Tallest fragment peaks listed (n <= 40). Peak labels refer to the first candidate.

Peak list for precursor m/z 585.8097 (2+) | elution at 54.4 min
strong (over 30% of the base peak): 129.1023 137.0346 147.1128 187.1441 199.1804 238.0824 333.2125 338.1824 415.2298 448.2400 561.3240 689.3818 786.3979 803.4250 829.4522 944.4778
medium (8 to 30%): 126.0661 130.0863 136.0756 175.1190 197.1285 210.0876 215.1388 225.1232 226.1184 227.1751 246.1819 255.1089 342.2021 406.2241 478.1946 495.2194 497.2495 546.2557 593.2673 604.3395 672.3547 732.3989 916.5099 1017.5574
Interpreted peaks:
y1 +K: 147.1128
y2 +V: 246.1819
y3 +S: 333.2125
y4 +D: 448.2400
y5 +I: 561.3240
y6 +Q: 689.3818
y7 +N: 803.4250
y8 +L: 916.5099
y9 +T: 1017.5574
b2 +H(ox)T: 255.1089
y1-18: 129.1023
y1-17: 130.0863
y6-17: 672.3547
y7-17: 786.3979
b5-17: 593.2673
a1: 126.0661
int TL-28: 187.1441
int TL-18: 197.1285
int TL: 215.1388
Best match: H(ox)TLNQIDSVK (0.90)
Formula: C49H83N15O18
Mass error: +0.7 ppm
Intensity explained: 52%
Backbone bonds with an ion: 9 of 9
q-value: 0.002
Species: Bos taurus
Stretches of unproven order: none

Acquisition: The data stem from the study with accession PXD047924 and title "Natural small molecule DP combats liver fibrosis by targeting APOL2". Sample organism: Homo sapiens. Sample conditions: strain: LX-2; material: hepatic stellate cell lysate (in vitro labeling); comparison: 20 µM DP-PT probe versus 20 µM DP-PT probe plus 100 µM DP. Protease: trypsin. Fragment spectra were generated by HCD and measured on Q Exactive.